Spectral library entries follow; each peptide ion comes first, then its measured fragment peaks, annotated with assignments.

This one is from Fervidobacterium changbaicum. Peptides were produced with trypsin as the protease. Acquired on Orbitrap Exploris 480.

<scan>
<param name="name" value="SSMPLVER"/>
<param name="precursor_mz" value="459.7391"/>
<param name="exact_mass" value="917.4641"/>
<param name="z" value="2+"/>
<masses>845.369 831.444 744.405 717.412 618.394 613.366 596.342 595.354 516.314 439.255 403.230 386.203 372.706 342.187 310.213 307.187 304.162 288.102 287.135 260.112 226.552 215.138 211.144 202.107 199.180 191.084 183.149 175.119 175.071 158.092 157.061 147.112 147.076 143.081 136.075 130.086 129.102 129.066 123.117 120.081</masses>
<heights>2 1 10 2 2 100 4 1 18 2 13 2 2 2 2 31 4 5 2 12 9 1 8 4 2 2 10 14 13 2 3 2 10 1 3 1 5 3 3 2</heights>
<ion>"" "y7" "y6" "" "" "y5" "y5-NH3" "y5-H2O" "y4" "int. PLVE" "y3" "y3-NH3" "y6^2+" "int. MPL" "int. PLV" "y5^2+" "y2" "b3-H2O" "y2-NH3" "" "" "" "int. PL" "" "" "" "int. PL-CO" "y1" "b2" "y1-NH3" "b2-H2O" "" "a2" "" "" "" "" "" "" ""</ion>
</scan>
ID confidence: almost certain, 99%